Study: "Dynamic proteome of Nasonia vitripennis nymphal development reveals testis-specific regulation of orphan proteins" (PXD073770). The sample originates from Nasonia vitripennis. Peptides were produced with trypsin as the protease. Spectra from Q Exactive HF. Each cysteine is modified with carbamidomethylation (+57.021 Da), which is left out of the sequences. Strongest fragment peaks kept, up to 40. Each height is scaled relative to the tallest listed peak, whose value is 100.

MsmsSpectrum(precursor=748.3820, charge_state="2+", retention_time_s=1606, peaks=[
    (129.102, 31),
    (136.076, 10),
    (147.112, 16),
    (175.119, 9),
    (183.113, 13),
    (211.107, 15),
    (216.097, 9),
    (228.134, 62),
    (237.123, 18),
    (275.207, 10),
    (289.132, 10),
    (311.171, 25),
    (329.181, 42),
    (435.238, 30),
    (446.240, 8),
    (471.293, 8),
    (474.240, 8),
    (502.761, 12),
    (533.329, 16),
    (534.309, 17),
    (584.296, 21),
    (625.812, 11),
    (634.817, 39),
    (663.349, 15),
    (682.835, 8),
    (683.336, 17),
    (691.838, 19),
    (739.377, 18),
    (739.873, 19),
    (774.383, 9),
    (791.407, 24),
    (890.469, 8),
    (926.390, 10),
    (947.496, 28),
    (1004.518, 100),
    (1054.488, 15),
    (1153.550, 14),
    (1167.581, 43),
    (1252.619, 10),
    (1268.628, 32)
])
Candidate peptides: {"LNTYGGVQEVCKK": "99%"}
Mods: only the fixed ones | Molecular formula: C64H106N18O21S | Precursor mass error: -0.4 ppm | Intensity explained: 82% | Backbone bonds with an ion: 12 of 12 | Observed mass: 1494.749 Da | Order not fixed by the main ion series: none
Identified fragments:
129.10 → y1-H2O
136.08 → imm Y
147.11 → y1
211.11 → b2-NH3
216.10 → internal NT
228.13 → b2
275.21 → y2
289.13 → internal CK
311.17 → b3-H2O
329.18 → b3
435.24 → y3
502.76 → y9²⁺
534.31 → y4
584.30 → y10²⁺
625.81 → y11-H2O²⁺
634.82 → y11²⁺
663.35 → y5
682.84 → y12-H2O²⁺
691.84 → y12²⁺
739.38 → prec-H2O²⁺
739.87 → prec-NH3²⁺
774.38 → y6-NH3
791.41 → y6
890.47 → y7
947.50 → y8
1004.52 → y9
1167.58 → y10
1268.63 → y11